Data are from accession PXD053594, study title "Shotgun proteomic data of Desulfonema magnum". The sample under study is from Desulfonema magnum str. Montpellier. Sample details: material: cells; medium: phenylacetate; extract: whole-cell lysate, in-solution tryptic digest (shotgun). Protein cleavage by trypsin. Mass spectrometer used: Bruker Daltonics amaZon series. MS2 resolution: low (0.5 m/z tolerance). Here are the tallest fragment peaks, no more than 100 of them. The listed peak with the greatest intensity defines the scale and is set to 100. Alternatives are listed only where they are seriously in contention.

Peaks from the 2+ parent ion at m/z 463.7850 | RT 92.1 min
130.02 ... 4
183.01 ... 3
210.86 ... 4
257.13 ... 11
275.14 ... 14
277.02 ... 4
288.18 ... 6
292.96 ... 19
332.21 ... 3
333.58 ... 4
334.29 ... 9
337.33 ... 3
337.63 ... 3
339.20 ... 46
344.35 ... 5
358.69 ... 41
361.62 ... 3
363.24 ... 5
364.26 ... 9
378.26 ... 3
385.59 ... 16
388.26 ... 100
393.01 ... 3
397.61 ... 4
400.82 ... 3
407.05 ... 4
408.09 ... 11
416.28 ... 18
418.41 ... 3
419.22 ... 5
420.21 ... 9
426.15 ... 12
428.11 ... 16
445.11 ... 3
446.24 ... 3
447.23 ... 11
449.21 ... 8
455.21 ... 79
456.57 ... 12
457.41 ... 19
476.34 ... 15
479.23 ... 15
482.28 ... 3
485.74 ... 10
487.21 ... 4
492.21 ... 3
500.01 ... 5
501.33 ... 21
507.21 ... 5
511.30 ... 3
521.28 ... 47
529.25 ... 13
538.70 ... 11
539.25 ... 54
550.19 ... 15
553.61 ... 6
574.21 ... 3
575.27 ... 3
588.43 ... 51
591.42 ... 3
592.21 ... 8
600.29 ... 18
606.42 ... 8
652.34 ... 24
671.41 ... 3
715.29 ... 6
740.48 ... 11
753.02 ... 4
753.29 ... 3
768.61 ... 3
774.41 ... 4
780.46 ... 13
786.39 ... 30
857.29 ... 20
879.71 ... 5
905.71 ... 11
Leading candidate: NSHSIIKK (prob. 99%)
Modifications: none
Error: +22.6 ppm
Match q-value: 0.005
Taxon: Desulfonema magnum
Neutral mass: 925.555 Da
Stretches of unproven order: N1-S2
Matched peaks:
388.26 → y3
539.25 → b5
588.43 → y5
521.28 → b5-H2O
339.20 → b3
652.34 → b6
501.33 → y4
275.14 → y2
780.46 → b7
426.15 → b4
257.13 → y2-H2O
408.09 → b4-H2O
363.24 → y6 2+
130.02 → y1-NH3
511.30 → a5